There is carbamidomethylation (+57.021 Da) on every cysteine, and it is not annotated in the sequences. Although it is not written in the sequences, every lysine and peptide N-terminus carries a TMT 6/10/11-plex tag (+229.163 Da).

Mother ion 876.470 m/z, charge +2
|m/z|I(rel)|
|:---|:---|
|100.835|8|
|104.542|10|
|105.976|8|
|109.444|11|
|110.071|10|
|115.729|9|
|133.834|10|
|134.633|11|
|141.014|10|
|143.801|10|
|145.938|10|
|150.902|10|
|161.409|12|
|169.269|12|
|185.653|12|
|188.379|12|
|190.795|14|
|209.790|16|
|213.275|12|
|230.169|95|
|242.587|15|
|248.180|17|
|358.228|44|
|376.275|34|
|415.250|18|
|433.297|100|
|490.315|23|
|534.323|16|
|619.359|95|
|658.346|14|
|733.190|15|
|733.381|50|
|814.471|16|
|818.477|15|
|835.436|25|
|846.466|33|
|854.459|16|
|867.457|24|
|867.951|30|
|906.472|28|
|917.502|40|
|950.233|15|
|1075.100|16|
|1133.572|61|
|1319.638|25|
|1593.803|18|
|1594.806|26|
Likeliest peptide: QGFGNIATN(deam)ADGK
How sure: near certain, 99%
Other possibilities: none close
Molecular formula: C70[13C]8H124N18[15N]2O25
Explained intensity: 63%
Bonds covered: 8 of 12
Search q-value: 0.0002
Protein match: Fibrinogen beta chain (FGB, A0ABI7Z0Z5)
Taxon: Felis catus
What each peak is: 433.30 -> y2; 619.36 -> y4; 230.17 -> tag ion; 1133.57 -> b9; 733.38 -> b5; 358.23 -> b1; 917.50 -> b7; 376.28 -> y1; 846.47 -> b6; 867.95 -> precursor-NH3^2; 906.47 -> y7; 835.44 -> y6; 1319.64 -> b11; 867.46 -> precursor-H2O^2; 415.25 -> b2; 534.32 -> a3

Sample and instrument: Origin (species): Felis catus. Digestion was done with trypsin. Which instrument? Orbitrap Fusion Lumos.